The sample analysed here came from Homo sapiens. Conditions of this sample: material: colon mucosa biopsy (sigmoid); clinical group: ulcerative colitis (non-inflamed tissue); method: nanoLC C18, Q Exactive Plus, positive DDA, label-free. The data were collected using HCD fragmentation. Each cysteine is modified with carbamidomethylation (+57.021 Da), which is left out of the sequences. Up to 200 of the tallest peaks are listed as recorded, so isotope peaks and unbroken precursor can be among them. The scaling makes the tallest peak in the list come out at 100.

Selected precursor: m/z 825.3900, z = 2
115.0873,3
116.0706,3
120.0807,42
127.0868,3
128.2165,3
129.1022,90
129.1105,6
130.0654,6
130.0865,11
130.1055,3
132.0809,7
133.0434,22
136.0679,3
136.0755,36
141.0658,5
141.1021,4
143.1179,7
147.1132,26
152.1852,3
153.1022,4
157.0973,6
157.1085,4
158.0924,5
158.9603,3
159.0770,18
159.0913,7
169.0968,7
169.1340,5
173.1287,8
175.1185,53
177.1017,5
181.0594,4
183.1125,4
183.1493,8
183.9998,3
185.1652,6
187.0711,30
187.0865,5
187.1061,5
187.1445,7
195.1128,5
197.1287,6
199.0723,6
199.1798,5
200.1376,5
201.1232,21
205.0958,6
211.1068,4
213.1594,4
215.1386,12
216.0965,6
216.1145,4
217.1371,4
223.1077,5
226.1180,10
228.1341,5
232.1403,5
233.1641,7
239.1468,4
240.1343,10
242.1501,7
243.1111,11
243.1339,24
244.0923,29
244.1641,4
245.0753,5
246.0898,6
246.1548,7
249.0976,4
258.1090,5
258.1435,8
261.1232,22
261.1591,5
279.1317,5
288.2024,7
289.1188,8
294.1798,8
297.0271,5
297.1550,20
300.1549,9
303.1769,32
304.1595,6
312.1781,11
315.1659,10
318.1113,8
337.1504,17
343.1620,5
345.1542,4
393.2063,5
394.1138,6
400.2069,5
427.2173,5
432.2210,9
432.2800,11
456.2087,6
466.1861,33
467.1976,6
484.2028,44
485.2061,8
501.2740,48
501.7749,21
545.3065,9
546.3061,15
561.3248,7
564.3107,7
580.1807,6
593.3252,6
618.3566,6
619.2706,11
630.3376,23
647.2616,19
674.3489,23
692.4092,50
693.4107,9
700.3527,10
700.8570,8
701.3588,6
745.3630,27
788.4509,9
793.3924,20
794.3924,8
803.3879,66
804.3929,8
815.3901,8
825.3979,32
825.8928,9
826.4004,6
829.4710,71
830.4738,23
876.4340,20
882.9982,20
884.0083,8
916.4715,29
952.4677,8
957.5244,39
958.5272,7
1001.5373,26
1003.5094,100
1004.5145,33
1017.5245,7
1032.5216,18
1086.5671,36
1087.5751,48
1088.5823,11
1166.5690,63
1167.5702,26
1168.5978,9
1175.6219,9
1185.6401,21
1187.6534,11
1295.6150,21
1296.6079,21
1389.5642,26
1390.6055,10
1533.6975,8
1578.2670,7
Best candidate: [Gln->pyro-Glu]-QDKEYSIEEIEAGR
Conf.: confident
PTMs: cyclisation to pyroglutamate on the N-terminus; Precursor error: +4.5 ppm; Explained intensity: 31%; Backbone bonds with an ion: 11 of 13; Precursor neutral mass: 1648.765 Da; Residues whose order the peaks leave open: Q1-K3
Ion assignments: 136.08 -> Imm-Y, 157.11 -> y1-H2O, 158.09 -> y1-NH3, 175.12 -> y1, 199.07 -> a2, 232.14 -> y2, 258.11 -> int EAG, 303.18 -> y3, 337.15 -> b3-H2O, 432.22 -> y4, 456.21 -> a4, 466.19 -> b4-H2O, 484.20 -> b4, 485.21 -> b4 isotope, 545.31 -> y5, 619.27 -> a5, 647.26 -> b5, 674.35 -> y6, 803.39 -> y7, 804.39 -> y7 isotope, 916.47 -> y8, 1003.51 -> y9, 1004.51 -> y9 isotope, 1166.57 -> y10, 1167.57 -> y10 isotope, 1295.62 -> y11, 1296.61 -> y11 isotope